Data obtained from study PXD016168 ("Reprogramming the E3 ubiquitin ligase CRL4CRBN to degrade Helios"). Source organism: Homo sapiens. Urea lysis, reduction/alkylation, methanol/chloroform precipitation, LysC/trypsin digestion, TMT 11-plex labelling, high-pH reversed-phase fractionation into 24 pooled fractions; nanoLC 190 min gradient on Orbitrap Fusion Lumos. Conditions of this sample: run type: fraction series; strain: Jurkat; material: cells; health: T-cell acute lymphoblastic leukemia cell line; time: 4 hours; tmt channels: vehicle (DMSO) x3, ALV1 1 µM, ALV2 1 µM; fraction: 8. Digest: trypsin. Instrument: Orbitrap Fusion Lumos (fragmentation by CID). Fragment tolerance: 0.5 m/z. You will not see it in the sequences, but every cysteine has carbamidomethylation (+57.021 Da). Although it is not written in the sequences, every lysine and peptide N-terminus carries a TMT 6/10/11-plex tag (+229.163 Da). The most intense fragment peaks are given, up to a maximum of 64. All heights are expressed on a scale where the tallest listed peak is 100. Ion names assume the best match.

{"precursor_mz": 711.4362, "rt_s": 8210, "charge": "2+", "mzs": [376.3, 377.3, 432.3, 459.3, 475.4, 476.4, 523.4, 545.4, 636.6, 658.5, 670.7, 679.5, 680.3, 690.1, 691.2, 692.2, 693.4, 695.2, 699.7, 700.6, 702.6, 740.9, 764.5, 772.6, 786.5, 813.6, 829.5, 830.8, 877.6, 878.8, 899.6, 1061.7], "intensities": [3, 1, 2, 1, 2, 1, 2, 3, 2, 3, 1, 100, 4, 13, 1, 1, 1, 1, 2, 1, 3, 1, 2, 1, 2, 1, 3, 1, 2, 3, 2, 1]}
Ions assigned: y1+ +K at 376.3, y2+ +M[Oxidation] at 523.4, y5+ +LQI at 877.6, b3+ +MAI at 545.4, b4+ +L at 658.5, b5+ +Q at 786.5, b6+ +I at 899.6, parent-H2O++ at 702.6, y1+ M+1 at 377.3
What it could be: {"MAILQIM[Oxidation]K": "good, 90%"}
Mods: oxidation on M7; Molecular formula: C58[13C]8H118N12[15N]2O15S2; Calculated monoisotopic mass: 1420.8552 Da; Precursor mass error: +1.9 ppm; Matched intensity: 12%; From protein: Transcription intermediary factor 1-beta (TRIM28, Q13263); Neutral mass: 1420.858 Da